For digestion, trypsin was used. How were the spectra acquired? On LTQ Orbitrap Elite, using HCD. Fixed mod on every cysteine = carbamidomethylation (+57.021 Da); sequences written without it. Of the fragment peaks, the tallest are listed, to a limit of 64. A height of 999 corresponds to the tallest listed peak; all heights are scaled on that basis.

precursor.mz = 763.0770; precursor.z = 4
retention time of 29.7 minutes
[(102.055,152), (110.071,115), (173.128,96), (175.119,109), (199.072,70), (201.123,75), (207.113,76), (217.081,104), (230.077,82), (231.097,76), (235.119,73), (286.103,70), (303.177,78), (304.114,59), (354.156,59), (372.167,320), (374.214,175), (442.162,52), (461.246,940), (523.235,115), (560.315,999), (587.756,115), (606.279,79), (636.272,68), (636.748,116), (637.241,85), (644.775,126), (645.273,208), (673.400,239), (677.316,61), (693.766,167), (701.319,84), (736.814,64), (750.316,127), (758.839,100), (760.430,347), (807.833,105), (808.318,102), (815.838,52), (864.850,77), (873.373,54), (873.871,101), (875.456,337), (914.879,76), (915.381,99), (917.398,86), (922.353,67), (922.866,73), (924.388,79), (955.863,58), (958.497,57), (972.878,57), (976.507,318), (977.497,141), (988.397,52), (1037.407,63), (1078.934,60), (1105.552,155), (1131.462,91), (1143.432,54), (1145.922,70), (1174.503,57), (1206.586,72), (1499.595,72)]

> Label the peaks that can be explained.
175.119 = y1 | 303.177 = y2 | 374.214 = y3 | 461.246 = y4 | 560.315 = y5 | 673.400 = y6 | 760.430 = y7 | 875.456 = y8 | 976.507 = y9 | 1105.552 = y10 | 1206.586 = y11 | 372.167 = b3 | 606.279 = b5 | 677.316 = b6 | 1143.432 = b11 | 636.748 = b12^2 | 693.766 = b13^2 | 1499.595 = b14 | 750.316 = b14^2 | 864.850 = b16^2 | 922.353 = b17^2 | 972.878 = b18^2 | 1037.407 = b19^2 | 958.497 = y9-H2O | 354.156 = b3-H2O | 917.398 = b10-H3PO4 | 523.235 = b11-H3PO4^2 | 1174.503 = b12-H3PO4 | 587.756 = b12-H3PO4^2 | 644.775 = b13-H3PO4^2 | 701.319 = b14-H3PO4^2 | 758.839 = b15-H3PO4^2 | 873.373 = b17-H3PO4^2 | 207.113 = a2 | 173.128 = SL-CO internal | 199.072 = DT-H2O internal | 201.123 = SL internal | 217.081 = DT internal | 230.077 = DN internal | 231.097 = TE internal | 235.119 = HP internal | 286.103 = TDS-H2O internal | 304.114 = TDS internal | 102.055 = immonium E | 110.071 = immonium H | 873.871 = b17-H3PO4^2 M+1

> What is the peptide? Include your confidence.
SFHPHAGGGS[Phospho]QENLDNDTETDSLVSAQR, probability 99%